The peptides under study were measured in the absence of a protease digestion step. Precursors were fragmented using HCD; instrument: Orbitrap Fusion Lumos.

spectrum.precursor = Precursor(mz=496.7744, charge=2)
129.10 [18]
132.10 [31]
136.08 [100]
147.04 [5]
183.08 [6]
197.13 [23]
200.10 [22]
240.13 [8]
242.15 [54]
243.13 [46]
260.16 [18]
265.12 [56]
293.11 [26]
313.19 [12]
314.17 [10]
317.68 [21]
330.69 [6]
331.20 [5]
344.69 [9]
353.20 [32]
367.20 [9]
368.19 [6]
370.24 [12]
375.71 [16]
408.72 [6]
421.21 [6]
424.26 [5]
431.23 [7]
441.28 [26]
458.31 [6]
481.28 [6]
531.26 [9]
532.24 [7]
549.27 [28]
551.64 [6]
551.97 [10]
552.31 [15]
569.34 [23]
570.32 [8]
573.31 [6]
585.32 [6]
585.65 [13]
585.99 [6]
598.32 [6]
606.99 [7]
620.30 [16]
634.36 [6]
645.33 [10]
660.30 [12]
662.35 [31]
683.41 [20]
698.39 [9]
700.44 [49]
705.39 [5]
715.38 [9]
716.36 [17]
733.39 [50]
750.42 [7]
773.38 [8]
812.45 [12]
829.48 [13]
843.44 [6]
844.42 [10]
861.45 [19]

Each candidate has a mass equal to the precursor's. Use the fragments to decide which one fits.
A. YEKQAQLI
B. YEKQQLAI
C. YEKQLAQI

It is C, YEKQLAQI. Matched ions (b and y): 9 for A, 8 for B and 13 for C.

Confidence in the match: 99%
Peak annotations:
136.08: immonium Y
265.12: a2
242.15: y2-18
733.39: b6
700.44: y6
243.13: y2-17
662.35: b5
132.10: y1
549.27: b4
293.11: b2
441.28: int. KQLA
200.10: int. AQ
683.41: y6-17
861.45: b7
260.16: y2
716.36: b6-17
829.48: y7
313.19: y3-18
370.24: int. KQL
812.45: y7-17
314.17: y3-17
844.42: b7-17
645.33: b5-17
367.20: b6^2+
531.26: b4-18
715.38: b6-18
431.23: b7^2+
532.24: b4-17
634.36: a5
843.44: b7-18
421.21: b3
705.39: a6
331.20: y3